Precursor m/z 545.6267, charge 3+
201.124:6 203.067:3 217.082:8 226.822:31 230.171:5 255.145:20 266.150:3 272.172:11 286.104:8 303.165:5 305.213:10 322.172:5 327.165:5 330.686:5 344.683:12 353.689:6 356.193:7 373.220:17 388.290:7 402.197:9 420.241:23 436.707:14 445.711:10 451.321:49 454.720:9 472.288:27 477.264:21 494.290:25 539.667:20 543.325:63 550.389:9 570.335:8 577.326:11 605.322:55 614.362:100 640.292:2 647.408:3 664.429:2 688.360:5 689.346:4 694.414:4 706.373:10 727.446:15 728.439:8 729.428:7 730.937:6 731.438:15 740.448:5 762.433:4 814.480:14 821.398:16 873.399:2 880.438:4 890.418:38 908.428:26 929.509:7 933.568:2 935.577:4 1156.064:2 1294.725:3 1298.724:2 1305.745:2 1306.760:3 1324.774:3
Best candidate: [TMTpro]-DGQTDSLAAVTPR
Confidence: firm, 99%
Mods: a TMTpro tag on the N-terminus; Mass error: -0.8 ppm; Backbone bonds with an ion: 11 of 12; Observed mass: 1633.858 Da
Annotation:
201.124  int. SL
203.067  int. DS
217.082  int. TD
255.145  y_2-NH3+
272.172  y_2+
305.213  tag ion
356.193  y_3-NH3+
373.220  y_3+
420.241  b_1+
472.288  y_4+
477.264  b_2+
543.325  y_5+
577.326  a_3+
605.322  b_3+
614.362  y_6+
688.360  b_4-H2O+
689.346  b_4-NH3+
706.373  b_4+
727.446  y_7+
814.480  y_8+
821.398  b_5+
880.438  a_6+
890.418  b_6-H2O+
908.428  b_6+
929.509  y_9+

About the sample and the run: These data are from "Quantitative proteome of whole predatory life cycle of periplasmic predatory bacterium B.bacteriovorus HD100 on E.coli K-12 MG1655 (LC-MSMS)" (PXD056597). Material from Bdellovibrio bacteriovorus HD100 was analysed. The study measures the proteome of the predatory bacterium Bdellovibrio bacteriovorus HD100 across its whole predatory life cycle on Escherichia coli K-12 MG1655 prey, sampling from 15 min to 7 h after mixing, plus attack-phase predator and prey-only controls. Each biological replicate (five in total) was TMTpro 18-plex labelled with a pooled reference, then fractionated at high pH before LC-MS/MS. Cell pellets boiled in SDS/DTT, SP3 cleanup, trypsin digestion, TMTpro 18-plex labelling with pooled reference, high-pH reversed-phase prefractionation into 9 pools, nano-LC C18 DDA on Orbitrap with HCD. Conditions of this sample: strain: HD100 and K-12 MG1655; material: cell pellet; genotype: wild type; medium: Ca/HEPES buffer. The digest was prepared with trypsin. Acquisition was done on Orbitrap Fusion Lumos.